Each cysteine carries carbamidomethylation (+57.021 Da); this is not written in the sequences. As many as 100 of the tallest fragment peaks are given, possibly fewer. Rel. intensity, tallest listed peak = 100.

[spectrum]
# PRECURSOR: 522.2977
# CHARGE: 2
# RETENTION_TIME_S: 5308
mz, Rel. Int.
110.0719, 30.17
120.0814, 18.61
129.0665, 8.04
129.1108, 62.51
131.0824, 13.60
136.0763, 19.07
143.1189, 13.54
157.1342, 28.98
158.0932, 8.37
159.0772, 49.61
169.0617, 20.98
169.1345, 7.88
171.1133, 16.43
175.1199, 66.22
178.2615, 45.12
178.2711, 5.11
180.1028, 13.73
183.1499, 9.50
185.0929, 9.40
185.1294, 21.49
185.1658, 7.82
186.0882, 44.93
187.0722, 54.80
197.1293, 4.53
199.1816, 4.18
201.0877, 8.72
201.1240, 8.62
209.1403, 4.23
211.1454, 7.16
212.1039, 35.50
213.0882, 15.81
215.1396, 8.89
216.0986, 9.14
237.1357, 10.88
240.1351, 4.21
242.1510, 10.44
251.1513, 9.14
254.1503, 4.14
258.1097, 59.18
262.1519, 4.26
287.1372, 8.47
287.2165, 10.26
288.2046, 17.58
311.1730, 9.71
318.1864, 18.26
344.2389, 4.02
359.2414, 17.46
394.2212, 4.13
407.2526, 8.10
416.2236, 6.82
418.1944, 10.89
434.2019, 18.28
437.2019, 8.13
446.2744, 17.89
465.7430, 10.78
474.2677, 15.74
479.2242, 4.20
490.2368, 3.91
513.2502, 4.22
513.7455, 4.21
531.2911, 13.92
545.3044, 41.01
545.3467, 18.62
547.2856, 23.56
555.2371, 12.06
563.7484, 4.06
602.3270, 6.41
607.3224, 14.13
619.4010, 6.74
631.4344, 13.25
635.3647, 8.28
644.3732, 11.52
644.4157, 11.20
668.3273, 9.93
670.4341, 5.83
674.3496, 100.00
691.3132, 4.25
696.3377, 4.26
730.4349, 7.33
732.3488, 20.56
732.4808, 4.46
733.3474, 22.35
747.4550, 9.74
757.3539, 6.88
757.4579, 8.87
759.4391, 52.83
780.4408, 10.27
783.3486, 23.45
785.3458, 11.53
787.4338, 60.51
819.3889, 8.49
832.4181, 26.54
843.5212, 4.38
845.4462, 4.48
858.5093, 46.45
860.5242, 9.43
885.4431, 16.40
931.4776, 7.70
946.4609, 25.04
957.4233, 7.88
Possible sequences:
1. GQVDVVSALR - secure
Formula: C44H78N14O15
Calculated mass: 1042.5771 Da
Precursor error: +3.6 ppm
Bond coverage: 8 of 9
Organism: Rhizobium etli
Order not shown by the fragments: G1-Q2
Fragment annotation: a2 at 158.0932, b2-NH3 at 169.0617, y1 at 175.1199, b2 at 186.0882, y2 at 288.2046, y3 at 359.2414, y4 at 446.2744, y5 at 545.3467, y6 at 644.4157, b7-NH3 at 668.3273, y7 at 759.4391, y8 at 858.5093

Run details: The biological source of the sample is Rhizobium etli CFN 42. Conditions of this sample: strain: CFN42; material: bacteroids from root nodules; setting: symbiosis with Phaseolus vulgaris; time: 18 days post-inoculation. The peptides result from digestion with trypsin. Mass spectrometer LTQ, fragmentation HCD.